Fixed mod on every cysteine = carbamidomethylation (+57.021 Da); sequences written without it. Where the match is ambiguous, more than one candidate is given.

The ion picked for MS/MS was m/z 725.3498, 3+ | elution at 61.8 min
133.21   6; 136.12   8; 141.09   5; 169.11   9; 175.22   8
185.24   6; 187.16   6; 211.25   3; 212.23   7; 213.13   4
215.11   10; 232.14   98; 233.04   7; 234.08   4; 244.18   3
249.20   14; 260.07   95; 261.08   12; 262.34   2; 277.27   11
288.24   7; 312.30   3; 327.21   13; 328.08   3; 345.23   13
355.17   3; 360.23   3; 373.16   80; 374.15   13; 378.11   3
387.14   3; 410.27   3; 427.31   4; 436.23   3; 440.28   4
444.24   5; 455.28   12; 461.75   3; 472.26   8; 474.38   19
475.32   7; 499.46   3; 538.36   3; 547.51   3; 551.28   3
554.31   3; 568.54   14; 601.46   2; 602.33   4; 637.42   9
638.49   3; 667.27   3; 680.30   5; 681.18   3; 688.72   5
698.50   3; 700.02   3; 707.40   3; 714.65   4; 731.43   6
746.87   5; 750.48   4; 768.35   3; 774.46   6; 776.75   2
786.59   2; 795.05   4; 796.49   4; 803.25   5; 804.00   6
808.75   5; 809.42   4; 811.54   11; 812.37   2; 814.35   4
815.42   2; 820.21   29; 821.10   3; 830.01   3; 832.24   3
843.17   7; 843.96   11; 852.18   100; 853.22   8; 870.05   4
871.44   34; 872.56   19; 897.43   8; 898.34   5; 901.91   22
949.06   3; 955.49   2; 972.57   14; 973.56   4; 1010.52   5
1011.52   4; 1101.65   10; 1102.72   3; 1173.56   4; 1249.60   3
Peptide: CVIVPNDQM[Oxidation]ETPHYSVLR (confident, 99%)
Mods: oxidation on M9; Formula: C93H148N26O30S2; Share of listed intensity explained: 60%; Residues the ladder does not order: C1-V2, P5-M9, S15-V16
Fragment assignments: 136.12 -> imm Y; 175.22 -> y1; 232.14 -> a2; 260.07 -> b2; 288.24 -> y2; 345.23 -> a3; 373.16 -> b3; 374.15 -> b3 isotope; 472.26 -> b4; 474.38 -> y4; 475.32 -> y4 isotope; 568.54 -> y14^3; 637.42 -> y5; 638.49 -> y5 isotope; 774.46 -> y6; 852.18 -> y14^2; 871.44 -> y7; 872.56 -> y7 isotope; 901.91 -> y15^2; 972.57 -> y8; 973.56 -> y8 isotope; 1101.65 -> y9; 1102.72 -> y9 isotope

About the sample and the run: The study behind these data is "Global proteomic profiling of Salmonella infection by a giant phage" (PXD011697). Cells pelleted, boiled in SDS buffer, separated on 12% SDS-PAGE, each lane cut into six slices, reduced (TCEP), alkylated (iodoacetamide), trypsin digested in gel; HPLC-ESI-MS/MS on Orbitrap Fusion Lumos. The digest was prepared with trypsin. Measured on Orbitrap Fusion Lumos. Fragment tolerance: 0.5 m/z.